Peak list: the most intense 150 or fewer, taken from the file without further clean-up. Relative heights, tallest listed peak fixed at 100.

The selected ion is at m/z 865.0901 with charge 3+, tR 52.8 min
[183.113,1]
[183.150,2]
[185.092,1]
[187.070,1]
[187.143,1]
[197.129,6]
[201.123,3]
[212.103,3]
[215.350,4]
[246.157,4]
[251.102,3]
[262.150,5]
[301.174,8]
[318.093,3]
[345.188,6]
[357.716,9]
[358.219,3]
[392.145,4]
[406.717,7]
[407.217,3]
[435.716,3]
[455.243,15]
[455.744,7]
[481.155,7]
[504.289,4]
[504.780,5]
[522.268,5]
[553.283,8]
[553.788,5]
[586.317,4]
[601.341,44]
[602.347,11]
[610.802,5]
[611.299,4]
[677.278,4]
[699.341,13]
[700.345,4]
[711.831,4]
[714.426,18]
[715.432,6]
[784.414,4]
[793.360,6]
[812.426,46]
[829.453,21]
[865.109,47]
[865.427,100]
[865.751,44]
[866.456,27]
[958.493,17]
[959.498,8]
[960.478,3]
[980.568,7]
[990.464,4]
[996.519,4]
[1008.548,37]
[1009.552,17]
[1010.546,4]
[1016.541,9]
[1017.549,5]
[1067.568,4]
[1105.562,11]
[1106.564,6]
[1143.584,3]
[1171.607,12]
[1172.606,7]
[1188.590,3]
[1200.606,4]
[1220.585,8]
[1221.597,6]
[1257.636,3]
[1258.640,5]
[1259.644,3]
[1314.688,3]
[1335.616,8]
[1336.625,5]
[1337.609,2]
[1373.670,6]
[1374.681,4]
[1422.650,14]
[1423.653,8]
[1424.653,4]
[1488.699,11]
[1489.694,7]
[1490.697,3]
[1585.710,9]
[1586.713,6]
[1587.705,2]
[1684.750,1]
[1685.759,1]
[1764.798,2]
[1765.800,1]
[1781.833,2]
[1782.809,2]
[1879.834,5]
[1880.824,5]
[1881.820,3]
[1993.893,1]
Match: TSRPQELPVYSDDFEDLPNKSR [very strong]
Modifications: none
Chemical formula: C112H173N31O40
Mass error: +1.1 ppm
Bond coverage: 15 of 21
From protein: Histone-lysine N-methyltransferase SETD2 (Setd2, E9Q5F9)
Residues: 1168-1189
Taxon: Mus musculus
Precursor neutral mass: 2592.248 Da
Explained peaks: internal PV at 197.129; internal PN at 212.103; internal YS at 251.102; y2 at 262.150; y5++ at 301.174; internal SDD at 318.093; b3 at 345.188; y6++ at 357.716; y6++ 13C at 358.219; internal DFE at 392.145; b7++ at 406.717; b7++ 13C at 407.217; b8++ at 455.243; b8++ 13C at 455.744; internal YSDD at 481.155; y4 at 504.289; b9++ at 504.780; y9++ at 553.283; y9++ 13C at 553.788; y5 at 601.341; y5 13C at 602.347; y10++ at 610.802; y10++ 13C at 611.299; internal PVYSDD at 677.278; b6 at 699.341; b6 13C at 700.345; y12++ at 711.831; y6 at 714.426; y6 13C at 715.432; y13++ at 793.360; b7 at 812.426; y7 at 829.453; y8 at 958.493; y8 13C at 959.498; b9 at 1008.548; b9 13C at 1009.552; y9 at 1105.562; y9 13C at 1106.564; b10 at 1171.607; b10 13C at 1172.606; y10 at 1220.585; y10 13C at 1221.597; b11 at 1258.640; b11 13C at 1259.644; y11 at 1335.616; y11 13C at 1336.625; b12 at 1373.670; b12 13C at 1374.681; y12 at 1422.650; y12 13C at 1423.653; y12 13C2 at 1424.653; b13 at 1488.699; b13 13C at 1489.694; b13 13C2 at 1490.697; y13 at 1585.710; y13 13C at 1586.713; y13 13C2 at 1587.705; b15 at 1764.798; b15 13C at 1765.800; y15 at 1781.833; b16 at 1879.834; b16 13C at 1880.824; b16 13C2 at 1881.820

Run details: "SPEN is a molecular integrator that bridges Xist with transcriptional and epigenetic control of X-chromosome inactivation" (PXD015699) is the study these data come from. Derived from Mus musculus. Sample details: material: nuclear extract; extract: GFP-trap immunoprecipitate. Proteins were subjected to digestion with trypsin. The fragmentation method was HCD, and the measurements were made on Q Exactive HF-X.